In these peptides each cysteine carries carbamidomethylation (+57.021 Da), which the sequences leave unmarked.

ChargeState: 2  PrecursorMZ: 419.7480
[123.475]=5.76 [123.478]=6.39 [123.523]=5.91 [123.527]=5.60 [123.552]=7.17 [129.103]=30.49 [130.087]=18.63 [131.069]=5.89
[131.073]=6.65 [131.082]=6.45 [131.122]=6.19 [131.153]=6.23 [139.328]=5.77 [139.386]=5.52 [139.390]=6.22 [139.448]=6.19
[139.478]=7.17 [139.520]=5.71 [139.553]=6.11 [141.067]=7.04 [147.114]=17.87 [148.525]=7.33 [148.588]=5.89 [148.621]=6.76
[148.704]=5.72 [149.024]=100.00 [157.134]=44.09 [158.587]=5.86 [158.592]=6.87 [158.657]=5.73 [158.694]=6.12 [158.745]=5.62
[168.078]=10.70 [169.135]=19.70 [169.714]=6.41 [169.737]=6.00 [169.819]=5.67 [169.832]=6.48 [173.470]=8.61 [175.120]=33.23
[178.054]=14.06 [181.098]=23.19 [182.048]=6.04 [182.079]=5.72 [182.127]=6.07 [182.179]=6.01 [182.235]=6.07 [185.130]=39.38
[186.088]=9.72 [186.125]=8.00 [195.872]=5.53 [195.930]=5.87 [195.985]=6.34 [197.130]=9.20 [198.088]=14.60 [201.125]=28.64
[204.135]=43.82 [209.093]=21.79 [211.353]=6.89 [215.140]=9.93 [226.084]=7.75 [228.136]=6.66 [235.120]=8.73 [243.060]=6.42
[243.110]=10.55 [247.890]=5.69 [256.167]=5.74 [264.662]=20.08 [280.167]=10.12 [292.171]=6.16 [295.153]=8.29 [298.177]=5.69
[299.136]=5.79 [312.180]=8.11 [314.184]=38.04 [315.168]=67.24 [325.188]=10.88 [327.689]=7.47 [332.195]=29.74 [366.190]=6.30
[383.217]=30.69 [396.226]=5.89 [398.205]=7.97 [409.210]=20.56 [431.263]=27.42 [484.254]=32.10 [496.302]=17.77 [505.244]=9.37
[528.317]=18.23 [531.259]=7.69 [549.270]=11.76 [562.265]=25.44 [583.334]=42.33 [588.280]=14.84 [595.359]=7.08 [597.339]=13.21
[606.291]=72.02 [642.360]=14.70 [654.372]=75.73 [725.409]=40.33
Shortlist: {"LAASIAHR": "high"}
PTMs: none | Chemical formula: C36H63N13O10 | Mass error: -0.8 ppm | Bonds covered: 7 of 7 | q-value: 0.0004 | Source protein: siroheme decarboxylase (nirH/nirL, Q1PXI1) | Residues: 57-64 | Organism: Kuenenia stuttgartiensis | Order taken from the database: none
What each peak is: 157.134 (a2+); 175.120 (y1+); 185.130 (b2+); 256.167 (b3+); 292.171 (y5++); 295.153 (y2-NH3+); 312.180 (y2+); 325.188 (b4-H2O+); 327.689 (y6++); 366.190 (y3-NH3+); 383.217 (y3+); 496.302 (y4+); 583.334 (y5+); 654.372 (y6+); 725.409 (y7+)

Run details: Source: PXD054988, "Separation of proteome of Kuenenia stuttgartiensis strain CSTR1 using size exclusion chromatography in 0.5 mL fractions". Sample from Candidatus Kuenenia stuttgartensis. Sample details: run type: fraction series; strain: CSTR1; material: cell extract; extract: size exclusion fraction F18 (0.5 mL); fraction: F18. The protein sample was treated with trypsin for digestion. Instrument: Orbitrap Fusion; fragmentation: HCD.